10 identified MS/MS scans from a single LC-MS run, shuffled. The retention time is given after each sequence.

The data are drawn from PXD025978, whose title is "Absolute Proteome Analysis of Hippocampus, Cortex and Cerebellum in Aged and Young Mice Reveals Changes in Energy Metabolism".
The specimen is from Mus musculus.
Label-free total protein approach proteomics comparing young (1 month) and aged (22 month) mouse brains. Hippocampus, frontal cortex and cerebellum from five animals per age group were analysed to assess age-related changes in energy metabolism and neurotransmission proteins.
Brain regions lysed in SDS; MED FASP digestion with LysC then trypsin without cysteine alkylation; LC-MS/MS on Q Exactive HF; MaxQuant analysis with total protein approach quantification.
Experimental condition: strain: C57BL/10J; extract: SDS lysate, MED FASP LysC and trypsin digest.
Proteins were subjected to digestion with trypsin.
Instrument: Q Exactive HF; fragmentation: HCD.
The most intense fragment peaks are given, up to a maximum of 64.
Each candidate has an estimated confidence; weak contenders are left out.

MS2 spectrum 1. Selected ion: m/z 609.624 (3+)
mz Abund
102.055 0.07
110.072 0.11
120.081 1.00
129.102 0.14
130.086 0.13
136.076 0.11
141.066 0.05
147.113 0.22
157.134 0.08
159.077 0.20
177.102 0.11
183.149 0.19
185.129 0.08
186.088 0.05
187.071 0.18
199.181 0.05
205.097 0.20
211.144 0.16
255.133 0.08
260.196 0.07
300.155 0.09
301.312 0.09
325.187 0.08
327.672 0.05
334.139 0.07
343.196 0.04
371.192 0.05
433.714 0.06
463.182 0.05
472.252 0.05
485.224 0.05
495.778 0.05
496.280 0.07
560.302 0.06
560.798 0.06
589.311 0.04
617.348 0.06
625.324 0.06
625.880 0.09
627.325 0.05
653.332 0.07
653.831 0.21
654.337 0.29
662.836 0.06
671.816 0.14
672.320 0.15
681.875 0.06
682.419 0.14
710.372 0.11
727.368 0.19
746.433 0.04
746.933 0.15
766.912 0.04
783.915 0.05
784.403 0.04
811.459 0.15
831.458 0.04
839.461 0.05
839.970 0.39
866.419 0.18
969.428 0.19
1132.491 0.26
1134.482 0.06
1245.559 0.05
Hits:
  N(+0.98)ALANPLYCPDYRMGK (prob. 0.98)
Annotation: [(147.113, "y1"), (654.337, "y5"), (327.672, "y5 2+"), (866.419, "y7"), (433.714, "y7 2+"), (969.428, "y8"), (485.224, "y8 2+"), (1132.491, "y9"), (671.816, "y11 2+"), (187.071, "b2"), (300.155, "b3"), (371.192, "b4"), (129.102, "y1-H2O"), (130.086, "y1-NH3"), (159.077, "a2"), (343.196, "a4"), (325.187, "int. NPL"), (136.076, "imm(Y)"), (672.320, "y11 2+ isotope")]
RT (min): 82.9

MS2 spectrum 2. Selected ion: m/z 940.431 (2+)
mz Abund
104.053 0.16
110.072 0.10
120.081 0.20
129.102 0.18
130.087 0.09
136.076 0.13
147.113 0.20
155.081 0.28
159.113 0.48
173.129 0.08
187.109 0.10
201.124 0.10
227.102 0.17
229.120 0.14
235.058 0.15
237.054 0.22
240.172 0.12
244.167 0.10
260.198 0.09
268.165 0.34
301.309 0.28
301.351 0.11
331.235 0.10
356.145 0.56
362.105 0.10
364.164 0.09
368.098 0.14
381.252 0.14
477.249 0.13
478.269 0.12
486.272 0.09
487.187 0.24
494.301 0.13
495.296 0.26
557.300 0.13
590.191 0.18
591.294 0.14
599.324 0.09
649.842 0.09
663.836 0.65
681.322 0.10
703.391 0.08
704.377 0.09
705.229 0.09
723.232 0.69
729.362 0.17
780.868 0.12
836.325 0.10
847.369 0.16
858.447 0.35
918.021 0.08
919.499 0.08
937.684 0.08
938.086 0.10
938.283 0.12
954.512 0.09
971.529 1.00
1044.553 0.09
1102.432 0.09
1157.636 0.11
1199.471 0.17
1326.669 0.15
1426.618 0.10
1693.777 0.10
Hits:
  SVPGILNPHEIPEEMCD (prob. 0.99)
Annotation: [(237.054, "y2"), (368.098, "y3"), (723.232, "y6"), (836.325, "y7"), (1102.432, "y9"), (1199.471, "y10"), (1426.618, "y12"), (1693.777, "y15"), (847.369, "y15 2+"), (187.109, "b2"), (1044.553, "b10"), (1157.636, "b11"), (705.229, "y6-H2O"), (159.113, "a2"), (268.165, "int. PGI"), (356.145, "int. PEE"), (364.164, "int. PHE"), (381.252, "int. PGIL"), (477.249, "int. PHEI"), (487.187, "int. PEEM"), (495.296, "int. PGILN"), (104.053, "imm(M)"), (110.072, "imm(H)")]
RT (min): 93.6

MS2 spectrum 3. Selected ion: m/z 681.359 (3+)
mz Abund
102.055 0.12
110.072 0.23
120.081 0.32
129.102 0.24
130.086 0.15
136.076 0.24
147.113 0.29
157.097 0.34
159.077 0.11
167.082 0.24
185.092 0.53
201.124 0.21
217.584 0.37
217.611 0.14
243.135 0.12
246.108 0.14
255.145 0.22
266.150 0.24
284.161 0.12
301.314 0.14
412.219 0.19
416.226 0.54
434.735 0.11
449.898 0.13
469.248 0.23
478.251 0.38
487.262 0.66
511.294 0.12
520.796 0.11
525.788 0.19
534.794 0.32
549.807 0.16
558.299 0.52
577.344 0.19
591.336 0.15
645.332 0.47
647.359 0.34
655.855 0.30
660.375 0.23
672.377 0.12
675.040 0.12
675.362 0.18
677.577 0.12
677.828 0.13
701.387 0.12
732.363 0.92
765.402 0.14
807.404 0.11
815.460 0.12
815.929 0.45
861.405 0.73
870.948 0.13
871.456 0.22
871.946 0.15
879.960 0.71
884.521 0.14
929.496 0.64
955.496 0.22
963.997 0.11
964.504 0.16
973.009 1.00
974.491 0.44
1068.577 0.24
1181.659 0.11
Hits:
  PSVQTQRASLLESSAAGSPR (prob. 0.99)
Annotation: [(416.226, "y4"), (487.262, "y5"), (558.299, "y6"), (645.332, "y7"), (732.363, "y8"), (861.405, "y9"), (974.491, "y10"), (765.402, "y15 2+"), (815.929, "y16 2+"), (879.960, "y17 2+"), (929.496, "y18 2+"), (973.009, "y19 2+"), (185.092, "b2"), (284.161, "b3"), (412.219, "b4"), (434.735, "b8 2+"), (955.496, "b9"), (478.251, "b9 2+"), (1068.577, "b10"), (534.794, "b10 2+"), (1181.659, "b11"), (591.336, "b11 2+"), (655.855, "b12 2+"), (255.145, "y2-NH3"), (469.248, "y5-H2O"), (870.948, "y17-H2O 2+"), (963.997, "y19-H2O 2+"), (964.504, "y19-NH3 2+"), (167.082, "b2-H2O"), (266.150, "b3-H2O"), (525.788, "b10-H2O 2+"), (157.097, "a2"), (675.362, "prec-H2O 3+"), (159.077, "int. AS"), (201.124, "int. SL"), (243.135, "int. LE"), (246.108, "int. SSA"), (102.055, "imm(E)"), (871.456, "y17-H2O 2+ isotope")]
RT (min): 46.8

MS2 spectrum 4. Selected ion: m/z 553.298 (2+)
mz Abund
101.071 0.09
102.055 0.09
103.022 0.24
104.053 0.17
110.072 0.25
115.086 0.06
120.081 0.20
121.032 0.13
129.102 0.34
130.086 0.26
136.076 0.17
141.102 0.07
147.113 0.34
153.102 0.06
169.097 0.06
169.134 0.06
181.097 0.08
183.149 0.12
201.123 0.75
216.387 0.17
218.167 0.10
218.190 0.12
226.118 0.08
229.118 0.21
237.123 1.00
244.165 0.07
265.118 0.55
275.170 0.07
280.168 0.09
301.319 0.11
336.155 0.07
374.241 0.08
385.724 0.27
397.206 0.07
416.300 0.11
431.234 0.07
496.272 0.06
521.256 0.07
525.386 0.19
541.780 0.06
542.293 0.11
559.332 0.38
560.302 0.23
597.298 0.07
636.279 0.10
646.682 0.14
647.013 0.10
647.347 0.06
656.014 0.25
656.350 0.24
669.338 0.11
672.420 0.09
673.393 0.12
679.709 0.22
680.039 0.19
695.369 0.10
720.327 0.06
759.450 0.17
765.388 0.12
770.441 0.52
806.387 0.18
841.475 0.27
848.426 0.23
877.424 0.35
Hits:
  TYAPIGEVQK (prob. 0.99)
Annotation: [(147.113, "y1"), (275.170, "y2"), (374.241, "y3"), (560.302, "y5"), (673.393, "y6"), (770.441, "y7"), (385.724, "y7 2+"), (841.475, "y8"), (265.118, "b2"), (336.155, "b3"), (129.102, "y1-H2O"), (130.086, "y1-NH3"), (542.293, "y5-H2O"), (237.123, "a2"), (397.206, "int. PIGE"), (101.071, "imm(Q)"), (102.055, "imm(E)"), (136.076, "imm(Y)")]
RT (min): 44.6

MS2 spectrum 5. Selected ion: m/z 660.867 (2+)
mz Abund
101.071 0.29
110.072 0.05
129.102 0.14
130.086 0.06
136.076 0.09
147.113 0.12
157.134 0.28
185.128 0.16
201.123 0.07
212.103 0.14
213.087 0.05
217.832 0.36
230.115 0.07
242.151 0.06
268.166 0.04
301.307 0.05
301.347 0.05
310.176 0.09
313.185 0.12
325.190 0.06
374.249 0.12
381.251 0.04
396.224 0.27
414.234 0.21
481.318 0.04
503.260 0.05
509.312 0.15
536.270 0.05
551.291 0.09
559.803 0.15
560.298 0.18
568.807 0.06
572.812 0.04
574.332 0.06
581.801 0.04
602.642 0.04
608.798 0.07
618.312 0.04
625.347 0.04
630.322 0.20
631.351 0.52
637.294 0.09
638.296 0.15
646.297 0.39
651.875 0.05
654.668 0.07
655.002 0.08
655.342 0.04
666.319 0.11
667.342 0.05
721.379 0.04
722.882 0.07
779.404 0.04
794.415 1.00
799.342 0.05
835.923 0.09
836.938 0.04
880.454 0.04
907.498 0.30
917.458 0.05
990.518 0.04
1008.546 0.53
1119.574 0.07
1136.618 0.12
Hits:
  ALQTIYGAEARK (prob. 0.99)
Annotation: [(147.113, "y1"), (374.249, "y3"), (574.332, "y5"), (631.351, "y6"), (794.415, "y7"), (907.498, "y8"), (1008.546, "y9"), (568.807, "y10 2+"), (625.347, "y11 2+"), (185.128, "b2"), (313.185, "b3"), (414.234, "b4"), (129.102, "y1-H2O"), (130.086, "y1-NH3"), (1119.574, "y10-NH3"), (559.803, "y10-H2O 2+"), (560.298, "y10-NH3 2+"), (396.224, "b4-H2O"), (509.312, "b5-H2O"), (157.134, "a2"), (212.103, "int. QT-H2O"), (230.115, "int. QT"), (242.151, "int. LQ"), (101.071, "imm(Q)"), (136.076, "imm(Y)")]
RT (min): 37.0

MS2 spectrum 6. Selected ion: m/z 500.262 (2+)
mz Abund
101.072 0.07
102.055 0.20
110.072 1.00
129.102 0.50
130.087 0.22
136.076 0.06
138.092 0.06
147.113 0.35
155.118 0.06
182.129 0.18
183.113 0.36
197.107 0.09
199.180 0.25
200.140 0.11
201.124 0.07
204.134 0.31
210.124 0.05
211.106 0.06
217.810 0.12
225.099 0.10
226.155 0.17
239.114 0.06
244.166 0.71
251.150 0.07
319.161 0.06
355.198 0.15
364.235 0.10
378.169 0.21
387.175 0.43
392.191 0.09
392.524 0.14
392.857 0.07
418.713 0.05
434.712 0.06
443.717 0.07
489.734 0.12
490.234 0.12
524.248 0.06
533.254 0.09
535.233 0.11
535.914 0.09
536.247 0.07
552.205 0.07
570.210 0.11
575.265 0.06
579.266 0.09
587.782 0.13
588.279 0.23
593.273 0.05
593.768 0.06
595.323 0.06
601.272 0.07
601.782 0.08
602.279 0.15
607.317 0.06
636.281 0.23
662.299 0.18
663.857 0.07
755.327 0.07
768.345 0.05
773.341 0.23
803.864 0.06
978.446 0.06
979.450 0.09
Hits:
  IIHTSEDGK (prob. 0.90)
Annotation: [(147.113, "y1"), (204.134, "y2"), (319.161, "y3"), (535.233, "y5"), (636.281, "y6"), (773.341, "y7"), (387.175, "y7 2+"), (443.717, "y8 2+"), (364.235, "b3"), (129.102, "y1-H2O"), (130.087, "y1-NH3"), (755.327, "y7-H2O"), (378.169, "y7-H2O 2+"), (434.712, "y8-H2O 2+"), (199.180, "a2"), (102.055, "imm(E)"), (110.072, "imm(H)")]
RT (min): 32.0

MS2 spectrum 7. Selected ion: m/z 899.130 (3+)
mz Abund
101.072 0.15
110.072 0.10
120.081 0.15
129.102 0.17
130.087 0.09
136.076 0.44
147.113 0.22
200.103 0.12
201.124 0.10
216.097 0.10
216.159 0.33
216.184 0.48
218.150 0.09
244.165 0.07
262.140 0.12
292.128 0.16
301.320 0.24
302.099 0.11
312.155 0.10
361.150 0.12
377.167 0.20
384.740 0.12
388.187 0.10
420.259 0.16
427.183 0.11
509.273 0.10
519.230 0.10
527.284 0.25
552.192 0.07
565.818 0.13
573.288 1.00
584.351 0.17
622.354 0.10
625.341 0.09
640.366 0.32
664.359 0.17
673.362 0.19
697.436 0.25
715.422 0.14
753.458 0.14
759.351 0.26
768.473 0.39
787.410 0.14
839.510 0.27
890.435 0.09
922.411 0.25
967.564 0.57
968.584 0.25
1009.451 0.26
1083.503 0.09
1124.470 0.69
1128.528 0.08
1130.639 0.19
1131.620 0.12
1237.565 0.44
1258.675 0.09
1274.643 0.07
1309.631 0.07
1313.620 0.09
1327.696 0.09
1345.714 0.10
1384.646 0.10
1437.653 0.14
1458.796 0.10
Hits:
  TRINVLAAQYQSLLN(+0.98)SYGEPVDDK (prob. 0.90)
Annotation: [(147.113, "y1"), (262.140, "y2"), (377.167, "y3"), (573.288, "y5"), (759.351, "y7"), (922.411, "y8"), (1009.451, "y9"), (1124.470, "y10"), (1237.565, "y11"), (1437.653, "y13"), (584.351, "b5"), (697.436, "b6"), (768.473, "b7"), (384.740, "b7 2+"), (839.510, "b8"), (420.259, "b8 2+"), (967.564, "b9"), (1130.639, "b10"), (565.818, "b10 2+"), (1258.675, "b11"), (1345.714, "b12"), (673.362, "b12 2+"), (1458.796, "b13"), (129.102, "y1-H2O"), (130.087, "y1-NH3"), (1327.696, "b12-H2O"), (664.359, "b12-H2O 2+"), (200.103, "int. AQ"), (201.124, "int. SL"), (216.097, "int. QS"), (292.128, "int. QY"), (312.155, "int. PVD"), (427.183, "int. PVDD"), (101.072, "imm(Q)"), (136.076, "imm(Y)")]
RT (min): 91.8

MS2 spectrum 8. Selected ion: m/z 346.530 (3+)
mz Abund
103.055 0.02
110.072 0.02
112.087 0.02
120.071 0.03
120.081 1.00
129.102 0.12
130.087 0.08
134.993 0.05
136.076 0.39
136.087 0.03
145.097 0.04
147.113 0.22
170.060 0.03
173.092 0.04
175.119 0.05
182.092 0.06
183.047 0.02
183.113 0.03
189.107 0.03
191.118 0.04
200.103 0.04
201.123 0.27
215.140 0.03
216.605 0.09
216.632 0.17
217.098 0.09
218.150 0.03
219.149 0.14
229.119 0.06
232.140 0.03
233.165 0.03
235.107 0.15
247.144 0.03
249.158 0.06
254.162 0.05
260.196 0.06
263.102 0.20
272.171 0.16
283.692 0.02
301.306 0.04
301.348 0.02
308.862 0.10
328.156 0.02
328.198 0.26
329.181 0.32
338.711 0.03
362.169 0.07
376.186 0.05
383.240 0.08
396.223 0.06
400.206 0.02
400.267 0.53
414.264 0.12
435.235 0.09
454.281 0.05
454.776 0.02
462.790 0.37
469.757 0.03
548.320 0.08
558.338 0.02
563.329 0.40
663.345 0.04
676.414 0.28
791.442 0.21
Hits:
  VFN(+0.98)LYPRK (prob. 0.99)
Annotation: [(147.113, "y1"), (400.267, "y3"), (563.329, "y4"), (676.414, "y5"), (338.711, "y5 2+"), (791.442, "y6"), (396.223, "y6 2+"), (469.757, "y7 2+"), (247.144, "b2"), (362.169, "b3"), (129.102, "y1-H2O"), (130.087, "y1-NH3"), (383.240, "y3-NH3"), (219.149, "a2"), (201.123, "int. N(+0.98)L-CO"), (229.119, "int. N(+0.98)L"), (235.107, "int. FN(+0.98)-CO"), (254.162, "int. PR"), (263.102, "int. FN(+0.98)"), (376.186, "int. FN(+0.98)L"), (112.087, "imm(R-NH3)"), (120.081, "imm(F)"), (136.076, "imm(Y)")]
RT (min): 51.4

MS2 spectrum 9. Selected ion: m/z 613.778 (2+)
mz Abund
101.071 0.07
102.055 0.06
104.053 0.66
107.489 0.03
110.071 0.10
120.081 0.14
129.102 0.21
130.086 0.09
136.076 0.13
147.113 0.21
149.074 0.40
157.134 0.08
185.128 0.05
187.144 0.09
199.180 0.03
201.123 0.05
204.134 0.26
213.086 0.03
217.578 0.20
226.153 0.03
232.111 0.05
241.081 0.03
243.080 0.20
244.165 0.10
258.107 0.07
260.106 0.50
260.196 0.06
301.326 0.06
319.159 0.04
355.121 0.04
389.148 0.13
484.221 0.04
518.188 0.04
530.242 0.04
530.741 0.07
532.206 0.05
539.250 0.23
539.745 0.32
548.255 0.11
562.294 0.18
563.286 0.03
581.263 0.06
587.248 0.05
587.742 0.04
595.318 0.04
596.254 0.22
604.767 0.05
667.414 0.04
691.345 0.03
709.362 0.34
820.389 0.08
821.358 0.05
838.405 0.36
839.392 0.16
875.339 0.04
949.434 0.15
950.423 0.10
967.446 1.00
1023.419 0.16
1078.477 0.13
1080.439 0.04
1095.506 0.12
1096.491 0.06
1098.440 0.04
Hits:
  MQEEFSRDGK (prob. 0.99)
Annotation: [(147.113, "y1"), (204.134, "y2"), (319.159, "y3"), (562.294, "y5"), (709.362, "y6"), (838.405, "y7"), (967.446, "y8"), (1095.506, "y9"), (548.255, "y9 2+"), (260.106, "b2"), (389.148, "b3"), (518.188, "b4"), (1023.419, "b8"), (1080.439, "b9"), (129.102, "y1-H2O"), (130.086, "y1-NH3"), (691.345, "y6-H2O"), (820.389, "y7-H2O"), (949.434, "y8-H2O"), (950.423, "y8-NH3"), (1078.477, "y9-NH3"), (539.250, "y9-H2O 2+"), (539.745, "y9-NH3 2+"), (243.080, "b2-NH3"), (532.206, "b9-NH3 2+"), (232.111, "a2"), (604.767, "prec-H2O 2+"), (258.107, "int. QE"), (101.071, "imm(Q)"), (102.055, "imm(E)"), (104.053, "imm(M)"), (120.081, "imm(F)")]
RT (min): 50.6

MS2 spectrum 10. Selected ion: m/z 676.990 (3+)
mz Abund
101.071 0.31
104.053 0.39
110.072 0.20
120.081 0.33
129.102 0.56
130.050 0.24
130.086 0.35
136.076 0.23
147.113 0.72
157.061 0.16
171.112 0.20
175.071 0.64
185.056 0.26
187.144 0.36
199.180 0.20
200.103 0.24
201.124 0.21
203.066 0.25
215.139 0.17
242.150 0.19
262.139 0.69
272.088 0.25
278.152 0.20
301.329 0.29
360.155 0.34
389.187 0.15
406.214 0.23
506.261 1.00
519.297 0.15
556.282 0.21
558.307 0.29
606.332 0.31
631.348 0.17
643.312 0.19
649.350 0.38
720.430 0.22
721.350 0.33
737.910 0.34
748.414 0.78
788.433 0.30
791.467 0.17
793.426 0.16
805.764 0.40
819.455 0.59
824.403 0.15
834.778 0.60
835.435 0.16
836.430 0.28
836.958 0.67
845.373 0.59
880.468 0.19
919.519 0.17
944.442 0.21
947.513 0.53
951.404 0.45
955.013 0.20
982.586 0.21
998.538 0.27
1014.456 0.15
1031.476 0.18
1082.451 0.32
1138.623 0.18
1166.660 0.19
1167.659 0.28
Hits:
  MRIFTVAQMDDN(+0.98)SIQMK (prob. 0.98)
Annotation: [(147.113, "y1"), (278.152, "y2"), (406.214, "y3"), (519.297, "y4"), (606.332, "y5"), (721.350, "y6"), (951.404, "y8"), (1082.451, "y9"), (201.124, "b3 2+"), (649.350, "b5"), (748.414, "b6"), (819.455, "b7"), (947.513, "b8"), (129.102, "y1-H2O"), (130.086, "y1-NH3"), (389.187, "y3-NH3"), (631.348, "b5-H2O"), (919.519, "a8"), (101.071, "imm(Q)"), (104.053, "imm(M)"), (120.081, "imm(F)")]
RT (min): 82.4